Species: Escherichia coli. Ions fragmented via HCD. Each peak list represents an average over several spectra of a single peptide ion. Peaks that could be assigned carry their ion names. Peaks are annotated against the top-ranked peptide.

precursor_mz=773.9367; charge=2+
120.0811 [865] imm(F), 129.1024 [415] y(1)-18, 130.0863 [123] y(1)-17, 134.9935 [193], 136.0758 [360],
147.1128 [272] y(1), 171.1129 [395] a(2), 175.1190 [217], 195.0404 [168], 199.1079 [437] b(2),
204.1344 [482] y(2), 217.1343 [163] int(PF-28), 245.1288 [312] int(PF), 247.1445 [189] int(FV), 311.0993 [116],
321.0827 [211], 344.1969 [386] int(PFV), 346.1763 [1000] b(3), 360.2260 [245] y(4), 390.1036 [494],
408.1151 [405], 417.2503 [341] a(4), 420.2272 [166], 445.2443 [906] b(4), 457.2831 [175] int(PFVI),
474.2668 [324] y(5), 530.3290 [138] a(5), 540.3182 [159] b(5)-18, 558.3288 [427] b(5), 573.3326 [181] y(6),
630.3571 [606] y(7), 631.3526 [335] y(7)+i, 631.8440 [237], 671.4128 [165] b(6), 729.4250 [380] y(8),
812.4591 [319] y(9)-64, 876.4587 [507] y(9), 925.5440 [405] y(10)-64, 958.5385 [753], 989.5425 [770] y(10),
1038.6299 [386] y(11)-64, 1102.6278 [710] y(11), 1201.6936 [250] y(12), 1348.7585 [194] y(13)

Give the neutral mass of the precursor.
1545.859 Da, obtained as 2 × (m/z − 1.00728).

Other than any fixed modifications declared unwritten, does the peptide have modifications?
Yes, namely oxidation on M7.

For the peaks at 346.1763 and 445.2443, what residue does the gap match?
For a gap of 99.0680, the match is valine (V), with residue mass 99.0684.

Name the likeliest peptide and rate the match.
  TPFVILM(ox)VGVNGVGK, probability 99%

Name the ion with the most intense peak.
The annotation at m/z 346.1763 is b(3), which stands for the first 3 residues (TPF), charge 1+.